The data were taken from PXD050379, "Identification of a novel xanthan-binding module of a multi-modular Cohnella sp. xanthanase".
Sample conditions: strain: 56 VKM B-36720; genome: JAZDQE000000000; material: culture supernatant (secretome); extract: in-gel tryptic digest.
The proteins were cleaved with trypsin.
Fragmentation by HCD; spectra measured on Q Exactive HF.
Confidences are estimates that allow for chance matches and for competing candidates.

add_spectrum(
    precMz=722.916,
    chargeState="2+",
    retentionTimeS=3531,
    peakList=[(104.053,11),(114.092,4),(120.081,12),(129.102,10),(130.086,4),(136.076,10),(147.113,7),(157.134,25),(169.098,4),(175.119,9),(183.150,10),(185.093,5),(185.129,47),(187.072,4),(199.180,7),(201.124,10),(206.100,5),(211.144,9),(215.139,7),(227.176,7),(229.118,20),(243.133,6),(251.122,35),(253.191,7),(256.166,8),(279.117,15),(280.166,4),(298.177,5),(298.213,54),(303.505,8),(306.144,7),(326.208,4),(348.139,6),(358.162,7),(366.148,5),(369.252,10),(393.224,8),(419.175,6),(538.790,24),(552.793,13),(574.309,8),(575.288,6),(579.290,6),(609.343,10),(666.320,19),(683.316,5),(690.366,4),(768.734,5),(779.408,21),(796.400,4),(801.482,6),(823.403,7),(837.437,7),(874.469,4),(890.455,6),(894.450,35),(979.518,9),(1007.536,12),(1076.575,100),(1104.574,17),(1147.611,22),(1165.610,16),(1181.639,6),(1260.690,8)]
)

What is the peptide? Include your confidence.
AIIAPSILSADFAR (very high)

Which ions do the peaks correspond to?
y1 at 175.119, y3 at 393.224, y5 at 579.290, y6 at 666.320, y7 at 779.408, y9 at 979.518, y10 at 1076.575, y10^2+ at 538.790, y11 at 1147.611, y11^2+ at 574.309, y12 at 1260.690, b2 at 185.129, b3 at 298.213, b4 at 369.252, a2 at 157.134, int(AP) at 169.098, int(PS) at 185.093, int(AD) at 187.072, int(II-CO) at 199.180, int(SI) at 201.124, int(II) at 227.176, int(PSI-H2O) at 280.166, int(PSI) at 298.177, F immonium at 120.081

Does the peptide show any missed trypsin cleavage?
None.